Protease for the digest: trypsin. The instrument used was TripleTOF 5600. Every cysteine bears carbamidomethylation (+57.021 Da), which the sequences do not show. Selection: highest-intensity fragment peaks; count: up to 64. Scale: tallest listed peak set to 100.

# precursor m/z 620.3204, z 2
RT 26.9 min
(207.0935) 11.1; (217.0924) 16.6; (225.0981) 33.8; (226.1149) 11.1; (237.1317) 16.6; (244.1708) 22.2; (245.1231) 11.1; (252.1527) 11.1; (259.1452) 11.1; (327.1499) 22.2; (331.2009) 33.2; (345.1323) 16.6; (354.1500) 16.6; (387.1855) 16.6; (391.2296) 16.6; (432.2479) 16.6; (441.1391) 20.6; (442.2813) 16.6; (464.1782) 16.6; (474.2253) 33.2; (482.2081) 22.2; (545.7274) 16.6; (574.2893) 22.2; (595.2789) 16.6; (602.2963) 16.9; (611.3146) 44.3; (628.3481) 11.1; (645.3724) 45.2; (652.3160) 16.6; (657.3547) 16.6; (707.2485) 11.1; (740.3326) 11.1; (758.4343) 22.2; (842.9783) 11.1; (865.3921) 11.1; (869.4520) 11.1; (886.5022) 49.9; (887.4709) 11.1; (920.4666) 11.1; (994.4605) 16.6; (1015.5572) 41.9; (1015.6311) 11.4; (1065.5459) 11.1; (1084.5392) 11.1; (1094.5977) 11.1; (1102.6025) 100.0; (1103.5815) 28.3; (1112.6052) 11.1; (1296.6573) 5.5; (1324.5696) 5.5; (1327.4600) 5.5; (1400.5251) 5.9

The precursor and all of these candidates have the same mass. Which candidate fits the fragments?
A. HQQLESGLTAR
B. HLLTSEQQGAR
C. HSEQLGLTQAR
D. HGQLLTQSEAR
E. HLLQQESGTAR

Candidate C, HSEQLGLTQAR. How many b and y ions does each candidate match? 2 for A, 2 for B, 9 for C, 2 for D and 2 for E.

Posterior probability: 0.90
Fragment annotation: b2+ = 225.0981, b3+ = 354.1500, b4+ = 482.2081, b5+ = 595.2789, p-H2O++ = 611.3146, y6-NH3+ = 628.3481, y6+ = 645.3724, b6+ = 652.3160, y8+ = 886.5022, y9+ = 1015.5572, b10+ = 1065.5459, y10+ = 1102.6025